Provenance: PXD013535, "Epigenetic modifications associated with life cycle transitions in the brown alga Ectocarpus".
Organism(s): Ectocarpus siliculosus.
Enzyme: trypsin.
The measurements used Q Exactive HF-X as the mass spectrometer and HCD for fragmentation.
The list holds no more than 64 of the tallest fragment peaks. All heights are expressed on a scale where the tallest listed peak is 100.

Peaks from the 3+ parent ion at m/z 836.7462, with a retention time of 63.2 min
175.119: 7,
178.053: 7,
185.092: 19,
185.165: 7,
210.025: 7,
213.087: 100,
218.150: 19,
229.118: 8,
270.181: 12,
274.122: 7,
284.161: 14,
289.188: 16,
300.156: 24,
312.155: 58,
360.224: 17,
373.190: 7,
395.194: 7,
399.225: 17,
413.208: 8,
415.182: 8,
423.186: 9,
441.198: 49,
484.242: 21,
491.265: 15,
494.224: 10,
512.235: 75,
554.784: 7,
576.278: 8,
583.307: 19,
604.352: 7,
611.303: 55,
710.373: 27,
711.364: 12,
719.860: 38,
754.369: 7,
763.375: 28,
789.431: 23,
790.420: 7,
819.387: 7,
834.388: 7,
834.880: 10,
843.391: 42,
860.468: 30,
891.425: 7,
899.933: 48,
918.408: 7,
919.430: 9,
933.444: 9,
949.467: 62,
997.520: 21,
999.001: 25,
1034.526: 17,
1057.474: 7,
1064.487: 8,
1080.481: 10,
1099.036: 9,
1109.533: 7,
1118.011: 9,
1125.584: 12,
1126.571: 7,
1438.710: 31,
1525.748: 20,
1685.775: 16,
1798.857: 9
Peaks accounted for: {"218.150": "y2 +AK", "289.188": "y3 +A", "360.224": "y4 +A", "491.265": "y5 +M", "604.352": "y6 +I", "789.431": "y8 +GQ", "860.468": "y9 +A", "997.520": "y10 +H", "1125.584": "y11 +Q", "1438.710": "y14 +PTD", "719.860": "y14 2+", "1525.748": "y15 +S", "763.375": "y15 2+", "1685.775": "y16 +C(cam)", "843.391": "y16 2+", "1798.857": "y17 +I", "899.933": "y17 2+", "949.467": "y18 2+ +V", "999.001": "y19 2+ +V", "1034.526": "y20 2+ +A", "1099.036": "y21 2+ +E", "213.087": "b2 +PD", "312.155": "b3 +V", "441.198": "b4 +E", "512.235": "b5 +A", "611.303": "b6 +V", "710.373": "b7 +V", "554.784": "y11-NH3 2+", "754.369": "y15-H2O 2+", "834.388": "y16-H2O 2+", "834.880": "y16-NH3 2+", "891.425": "y17-NH3 2+", "423.186": "b4-H2O", "494.224": "b5-H2O", "185.092": "a2", "284.161": "a3", "484.242": "a5", "583.307": "a6", "229.118": "int VE", "270.181": "int AVV", "274.122": "int IC(cam)", "300.156": "int VEA", "373.190": "int VIC(cam)", "399.225": "int VEAV", "415.182": "int DVEA"}
Proposed peptides: {"PDVEAVVIC(cam)SPTDQHAGQIMAAAK": "99%"}
Modifications: carbamidomethylation on C9 | Monoisotopic mass: 2507.2148 Da | Intensity explained: 88% | Specificity: one end was not made by the enzyme | Order not shown by the fragments: P1-D2, P11-D13, G17-Q18, A23-K24